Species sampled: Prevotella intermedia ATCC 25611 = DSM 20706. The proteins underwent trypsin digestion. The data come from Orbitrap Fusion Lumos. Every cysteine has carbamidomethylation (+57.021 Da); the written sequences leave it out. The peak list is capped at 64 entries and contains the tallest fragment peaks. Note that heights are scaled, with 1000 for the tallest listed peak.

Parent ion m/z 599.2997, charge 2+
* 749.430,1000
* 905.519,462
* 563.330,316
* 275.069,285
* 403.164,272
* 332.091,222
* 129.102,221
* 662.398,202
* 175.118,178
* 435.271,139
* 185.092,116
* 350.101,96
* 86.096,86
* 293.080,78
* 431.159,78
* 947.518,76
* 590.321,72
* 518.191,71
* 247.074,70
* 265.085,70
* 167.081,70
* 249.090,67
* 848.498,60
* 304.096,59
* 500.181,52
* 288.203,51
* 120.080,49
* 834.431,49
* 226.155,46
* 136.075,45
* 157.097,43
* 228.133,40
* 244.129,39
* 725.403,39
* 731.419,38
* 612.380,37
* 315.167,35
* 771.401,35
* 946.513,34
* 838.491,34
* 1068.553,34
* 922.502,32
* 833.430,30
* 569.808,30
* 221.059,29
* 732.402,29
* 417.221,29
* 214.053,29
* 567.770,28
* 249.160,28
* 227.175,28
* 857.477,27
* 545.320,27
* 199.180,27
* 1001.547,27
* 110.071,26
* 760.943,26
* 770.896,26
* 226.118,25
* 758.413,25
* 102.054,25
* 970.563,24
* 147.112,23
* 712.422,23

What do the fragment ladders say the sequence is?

The precursor ion (m/z 599.2997, charge 2+) has a neutral mass of 1196.585 Da.

Start at 19.018 (water plus a proton) and follow the y series from the C-terminus:
y1 175.118: +156.100 = R
y2 288.203: +113.085 = L/I
y3 435.271: +147.068 = F
y4 563.330: +128.059 = Q
y5 662.398: +99.068 = V
y6 749.430: +87.032 = S
y7 848.498: +99.068 = V
y8 905.519: +57.021 = G
y9 1068.553: +163.034 = M(+31.99)
MH+ minus the last y ion: 129.04 = E

b series from the N-terminal end, starting value H+ (1.007):
b? 293.080: +292.073 = a stretch that the mass alone does not identify
b? 350.101: +57.021 = G

The peptide matched here is EM[+31.9898]GVSVQFIR; its mass is calculated as 1196.586 Da. Telling L from I takes more than these masses.

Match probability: 90%
What each peak is: 175.118 y1; 288.203 y2; 435.271 y3; 563.330 y4; 662.398 y5; 749.430 y6; 848.498 y7; 905.519 y8; 1068.553 y9; 293.080 b2; 350.101 b3; 545.320 y4-H2O; 731.419 y6-H2O; 732.402 y6-NH3; 275.069 b2-H2O; 332.091 b3-H2O; 431.159 b4-H2O; 518.191 b5-H2O; 102.054 a1; 265.085 a2; 129.102 internal GV-CO; 157.097 internal GV; 221.059 internal M[+31.9898]G; 226.118 internal GVS-H2O; 228.133 internal VQ; 244.129 internal GVS; 315.167 internal SVQ; 86.096 L/I immonium; 120.080 F immonium